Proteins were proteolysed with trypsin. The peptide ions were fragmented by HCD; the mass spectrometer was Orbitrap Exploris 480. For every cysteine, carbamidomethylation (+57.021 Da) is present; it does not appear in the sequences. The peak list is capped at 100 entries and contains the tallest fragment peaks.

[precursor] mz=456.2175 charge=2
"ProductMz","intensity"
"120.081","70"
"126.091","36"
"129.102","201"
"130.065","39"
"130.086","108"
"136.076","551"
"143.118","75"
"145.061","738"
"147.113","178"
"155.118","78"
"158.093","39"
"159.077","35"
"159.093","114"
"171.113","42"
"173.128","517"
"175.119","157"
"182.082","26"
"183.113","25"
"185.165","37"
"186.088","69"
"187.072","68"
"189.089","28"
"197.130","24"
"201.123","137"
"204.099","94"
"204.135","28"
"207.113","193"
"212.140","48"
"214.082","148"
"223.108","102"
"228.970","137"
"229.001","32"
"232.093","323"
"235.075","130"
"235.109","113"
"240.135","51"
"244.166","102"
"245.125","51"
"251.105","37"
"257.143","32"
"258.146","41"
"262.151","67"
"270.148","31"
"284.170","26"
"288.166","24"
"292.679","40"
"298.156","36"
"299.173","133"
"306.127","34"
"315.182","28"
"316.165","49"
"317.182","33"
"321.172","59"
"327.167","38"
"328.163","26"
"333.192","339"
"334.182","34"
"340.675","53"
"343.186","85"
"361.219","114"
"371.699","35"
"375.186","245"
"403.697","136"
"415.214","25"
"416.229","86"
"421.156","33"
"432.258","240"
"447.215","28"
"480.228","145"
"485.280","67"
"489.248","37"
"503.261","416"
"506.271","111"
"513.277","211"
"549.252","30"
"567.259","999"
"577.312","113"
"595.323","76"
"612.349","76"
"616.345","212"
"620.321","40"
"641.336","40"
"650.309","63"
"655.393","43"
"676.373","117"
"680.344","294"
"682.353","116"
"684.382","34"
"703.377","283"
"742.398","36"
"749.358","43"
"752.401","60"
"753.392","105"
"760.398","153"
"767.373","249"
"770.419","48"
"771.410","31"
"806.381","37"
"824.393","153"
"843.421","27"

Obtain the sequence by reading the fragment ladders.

The precursor at m/z 456.2175, charge 2+, has a neutral mass of 910.420 Da.

y ladder from the C-terminus, baseline water + proton = 19.018:
y1 147.113: +128.095 = K
y2 333.192: +186.079 = W
y3 480.228: +147.036 = M(+15.99)
y4 567.259: +87.031 = S
y5 680.344: +113.085 = L/I
y6 767.373: +87.029 = S
y7 824.393: +57.020 = G
Final y -> MH+: 87.03 = S

The b ions, taken from the N-terminus, build up from a proton (1.007):
b2 145.061: +144.054 = a gap that fits G + S (order open)
b3 232.093: +87.032 = S

The matched peptide is SGSLSM[Oxidation]WK, calculated mass 910.422 Da. The mass differences alone cannot distinguish L from I.

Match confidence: 0.99
Assignments:
- 147.113: y1 +K
- 333.192: y2 +W
- 480.228: y3 +M[Oxidation]
- 567.259: y4 +S
- 680.344: y5 +L
- 340.675: y5^2+
- 767.373: y6 +S
- 824.393: y7 +G
- 145.061: b2 +SG
- 232.093: b3 +S
- 129.102: y1-H2O
- 130.086: y1-NH3
- 315.182: y2-H2O
- 316.165: y2-NH3
- 416.229: y3-CH4SO
- 503.261: y4-CH4SO
- 549.252: y4-H2O
- 616.345: y5-CH4SO
- 703.377: y6-CH4SO
- 749.358: y6-H2O
- 375.186: y6-H2O^2+
- 760.398: y7-CH4SO
- 806.381: y7-H2O
- 403.697: y7-H2O^2+
- 214.082: b3-H2O
- 327.167: b4-H2O
- 204.099: a3
- 447.215: prec-H2O^2+
- 240.135: internal GSL-H2O
- 258.146: internal GSL
- 421.156: internal SM[Oxidation]W
- 159.093: immonium W